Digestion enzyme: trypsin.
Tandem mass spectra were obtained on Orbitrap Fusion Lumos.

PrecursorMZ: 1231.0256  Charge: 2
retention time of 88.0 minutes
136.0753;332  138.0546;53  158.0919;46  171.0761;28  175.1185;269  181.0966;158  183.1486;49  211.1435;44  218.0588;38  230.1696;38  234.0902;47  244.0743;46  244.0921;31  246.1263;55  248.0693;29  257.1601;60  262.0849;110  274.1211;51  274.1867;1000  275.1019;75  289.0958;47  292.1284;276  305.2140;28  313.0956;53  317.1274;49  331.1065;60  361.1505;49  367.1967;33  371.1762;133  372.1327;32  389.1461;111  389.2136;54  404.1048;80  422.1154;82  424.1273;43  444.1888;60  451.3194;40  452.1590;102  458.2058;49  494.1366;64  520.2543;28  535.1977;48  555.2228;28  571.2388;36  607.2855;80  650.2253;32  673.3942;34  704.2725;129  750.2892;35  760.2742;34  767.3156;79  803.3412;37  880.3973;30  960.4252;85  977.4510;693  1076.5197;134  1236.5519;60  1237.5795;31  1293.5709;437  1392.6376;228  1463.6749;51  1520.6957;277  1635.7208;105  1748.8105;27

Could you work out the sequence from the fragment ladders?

Precursor (2+) at m/z 1231.0256: neutral mass 2460.037 Da.

The y-ion series, read from the C-terminus, with a start of 19.018 (water plus a proton):
y1 175.1185: +156.1007 = R
y2 274.1867: +99.0682 = V
y3 389.2136: +115.0269 = D
y4 520.2543: +131.0407 = M
y5 607.2855: +87.0312 = S
y6 767.3156: +160.0301 = C(+57.02)
y7 880.3973: +113.0817 = L/I
y8 977.4510: +97.0537 = P
y9 1076.5197: +99.0687 = V
y10 1236.5519: +160.0322 = C(+57.02)
y11 1293.5709: +57.0190 = G
y12 1392.6376: +99.0667 = V
y13 1463.6749: +71.0373 = A
y14 1520.6957: +57.0208 = G
y15 1635.7208: +115.0251 = D
y16 1748.8105: +113.0897 = L/I
Taking the last y ion from MH+ leaves 712.23 = a gap of unknown composition

b series (read from the N-terminus; start 1.007, a proton):
b2 292.1284: +291.1211 = possibly Q + Y (order not shown)
b3 452.1590: +160.0306 = C(+57.02)

b 452.1590 plus y 1748.8105 differs from the neutral mass plus two protons by 261.08 = possibly C(+57.02) + T, or M(+15.99) + N (order not shown)

So far the sequence reads [291.1211]C(cam)[261.08]LDGAVGC(cam)VPLC(cam)SMDVR, with masses in place of the unread parts. L stands for leucine or isoleucine, which have the same mass.

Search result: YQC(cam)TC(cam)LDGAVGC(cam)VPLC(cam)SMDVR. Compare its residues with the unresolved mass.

YQ accounts for the 291.1211 gap (calc. 291.122).
TC(cam) accounts for the 261.08 gap (calc. 261.078).
Its calculated mass is 2460.036 Da, and the precursor gives 2460.037.

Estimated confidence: very strong, 99%
What each peak is: imm. Y = 136.0753 | y_1-NH3 = 158.0919 | y_1 = 175.1185 | int(PL-CO) = 183.1486 | int(PL) = 211.1435 | int(GC(cam)) = 218.0588 | int(C(cam)T-CO) = 234.0902 | int(C(cam)T-H2O) = 244.0743 | int(DGA) = 244.0921 | int(C(cam)S) = 248.0693 | y_2-NH3 = 257.1601 | int(C(cam)T) = 262.0849 | b_2-H2O = 274.1211 | y_2 = 274.1867 | b_2-NH3 = 275.1019 | int(QC(cam)) = 289.0958 | b_2 = 292.1284 | int(VGC(cam)) = 317.1274 | int(LC(cam)S) = 361.1505 | int(PLC(cam)) = 371.1762 | int(C(cam)LD) = 389.1461 | y_3 = 389.2136 | int(C(cam)TC(cam)-H2O) = 404.1048 | int(C(cam)TC(cam)) = 422.1154 | b_3 = 452.1590 | int(PLC(cam)S) = 458.2058 | int(C(cam)SMD) = 494.1366 | y_4 = 520.2543 | b_4-H2O = 535.1977 | y_5 = 607.2855 | int(PLC(cam)SMD) = 704.2725 | y_6-NH3 = 750.2892 | y_6 = 767.3156 | y_7 = 880.3973 | y_8-NH3 = 960.4252 | y_8 = 977.4510 | y_9 = 1076.5197 | y_10 = 1236.5519 | y_11 = 1293.5709 | y_12 = 1392.6376 | y_13 = 1463.6749 | y_14 = 1520.6957 | y_15 = 1635.7208 | y_16 = 1748.8105